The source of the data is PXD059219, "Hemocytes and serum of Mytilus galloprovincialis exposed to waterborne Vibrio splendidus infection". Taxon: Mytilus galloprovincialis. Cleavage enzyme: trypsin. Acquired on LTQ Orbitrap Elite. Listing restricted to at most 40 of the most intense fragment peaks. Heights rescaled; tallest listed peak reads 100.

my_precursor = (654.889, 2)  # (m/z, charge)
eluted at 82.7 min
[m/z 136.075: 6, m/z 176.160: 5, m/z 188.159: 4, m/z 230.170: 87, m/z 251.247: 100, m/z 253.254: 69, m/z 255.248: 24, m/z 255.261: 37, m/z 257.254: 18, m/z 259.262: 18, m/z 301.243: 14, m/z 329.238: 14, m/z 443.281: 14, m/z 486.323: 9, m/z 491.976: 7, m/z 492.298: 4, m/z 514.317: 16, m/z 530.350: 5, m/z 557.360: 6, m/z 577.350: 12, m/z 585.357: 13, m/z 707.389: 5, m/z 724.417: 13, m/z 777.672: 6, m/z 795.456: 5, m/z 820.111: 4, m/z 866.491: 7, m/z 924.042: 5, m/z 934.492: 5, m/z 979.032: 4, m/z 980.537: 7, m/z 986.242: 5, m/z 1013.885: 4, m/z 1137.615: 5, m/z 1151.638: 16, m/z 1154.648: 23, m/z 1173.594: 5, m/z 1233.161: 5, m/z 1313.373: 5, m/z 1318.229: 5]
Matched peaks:
- cleaved tag, 230.17
- a1, 301.24
- b1, 329.24
- b2, 443.28
- a3, 486.32
- b3, 514.32
- a4, 557.36
- y3, 577.35
- b4, 585.36
- y4-NH3, 707.39
- y4, 724.42
- y5, 795.46
- y6, 866.49
- y7, 980.54
Possible sequences:
* (tmt)-VNAAFSNK(tmt)	0.99
Modifications: a TMT 6/10/11-plex tag on the N-terminus and a TMT 6/10/11-plex tag on K8; Elemental formula: C53[13C]8H99N13[15N]2O16; Theoretical neutral mass: 1307.7603 Da; Matched intensity: 36%; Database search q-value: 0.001; Organism: Mytilus galloprovincialis; Neutral mass: 1307.763 Da; Stretches of unproven order: S6-K8